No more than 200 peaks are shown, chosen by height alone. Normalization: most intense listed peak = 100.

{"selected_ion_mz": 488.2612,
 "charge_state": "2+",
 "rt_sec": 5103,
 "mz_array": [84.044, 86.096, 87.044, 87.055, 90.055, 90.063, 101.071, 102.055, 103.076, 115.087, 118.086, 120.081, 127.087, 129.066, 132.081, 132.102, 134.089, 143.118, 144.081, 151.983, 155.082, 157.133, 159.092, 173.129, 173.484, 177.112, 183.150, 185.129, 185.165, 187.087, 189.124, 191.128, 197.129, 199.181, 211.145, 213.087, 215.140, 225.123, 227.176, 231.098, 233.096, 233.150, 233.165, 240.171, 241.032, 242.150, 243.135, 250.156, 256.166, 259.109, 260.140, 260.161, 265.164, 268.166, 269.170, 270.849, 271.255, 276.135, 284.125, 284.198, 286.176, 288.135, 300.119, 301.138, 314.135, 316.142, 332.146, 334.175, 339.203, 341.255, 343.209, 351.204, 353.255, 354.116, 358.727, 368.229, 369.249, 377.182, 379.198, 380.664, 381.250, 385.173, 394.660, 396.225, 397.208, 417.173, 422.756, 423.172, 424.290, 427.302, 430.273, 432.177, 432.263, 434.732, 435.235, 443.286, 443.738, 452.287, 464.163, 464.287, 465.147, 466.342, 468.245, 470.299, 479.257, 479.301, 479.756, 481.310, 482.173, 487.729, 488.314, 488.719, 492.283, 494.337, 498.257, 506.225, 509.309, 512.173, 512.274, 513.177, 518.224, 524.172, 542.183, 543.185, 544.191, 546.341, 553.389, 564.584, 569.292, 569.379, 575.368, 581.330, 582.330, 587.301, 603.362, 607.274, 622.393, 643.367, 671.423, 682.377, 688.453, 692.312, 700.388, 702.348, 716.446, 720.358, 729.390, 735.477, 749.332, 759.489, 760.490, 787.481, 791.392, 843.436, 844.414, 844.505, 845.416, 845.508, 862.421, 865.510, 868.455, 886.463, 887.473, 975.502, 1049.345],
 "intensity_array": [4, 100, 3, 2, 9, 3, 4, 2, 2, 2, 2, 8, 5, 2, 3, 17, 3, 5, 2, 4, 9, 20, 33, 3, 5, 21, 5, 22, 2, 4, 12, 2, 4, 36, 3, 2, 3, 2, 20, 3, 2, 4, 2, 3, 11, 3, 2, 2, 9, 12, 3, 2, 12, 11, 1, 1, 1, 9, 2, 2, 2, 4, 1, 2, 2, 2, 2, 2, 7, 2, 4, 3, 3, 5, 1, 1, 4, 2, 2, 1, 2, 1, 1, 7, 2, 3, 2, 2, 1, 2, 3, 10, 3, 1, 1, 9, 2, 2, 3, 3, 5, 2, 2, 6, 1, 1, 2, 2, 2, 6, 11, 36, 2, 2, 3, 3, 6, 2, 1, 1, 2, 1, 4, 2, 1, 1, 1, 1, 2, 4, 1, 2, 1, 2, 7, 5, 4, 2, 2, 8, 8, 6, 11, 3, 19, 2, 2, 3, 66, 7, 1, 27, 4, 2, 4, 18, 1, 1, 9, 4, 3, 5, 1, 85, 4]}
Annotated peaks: 84.044: imm. E-H2O, 86.096: imm. L/I, 90.055: y1+, 102.055: imm. E, 157.133: a2+, 159.092: imm. W, 185.129: b2+, 256.166: b3+, 268.166: ALT-H2O internal, 269.170: ALT-H2O internal iso1, 276.135: y2+, 286.176: ALT internal, 314.135: TET-H2O internal, 332.146: TET internal, 341.255: a4+, 369.249: b4+, 377.182: y3+, 452.287: b5-H2O+, 470.299: b5+, 479.257: precursor-H2O++, 506.225: y4+, 518.224: TETW internal, 581.330: b6-H2O+, 582.330: b6-H2O+ iso1, 607.274: y5+, 682.377: b7-H2O+, 700.388: b7+, 702.348: y6-H2O+, 720.358: y6+, 791.392: y7+, 868.455: b8-H2O+, 886.463: b8+, 887.473: b8+ iso1
Proposed sequence: ALALTETWA [0.99]
Chemical formula: C45H70N10O14
Calculated monoisotopic mass: 974.5073 Da
Error: +0.6 ppm
Matched intensity: 28%
Cleavages seen: 7 of 8
Protein: HLA class I histocompatibility antigen, B alpha chain (HLA-B, P01889)
Precursor neutral mass: 974.508 Da
Stretches of unproven order: A1-L2

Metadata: The sample was sourced from Homo sapiens. The sample: run type: fraction series; strain: SK-N-MC expressing HLA-A*02:01; material: cells; health: Ewing sarcoma; treatment: untreated; extract: HLA class I peptides (bb7.2 immunoprecipitation); fraction: 5. No protease was used to prepare these peptides. Spectra were acquired on Orbitrap Fusion.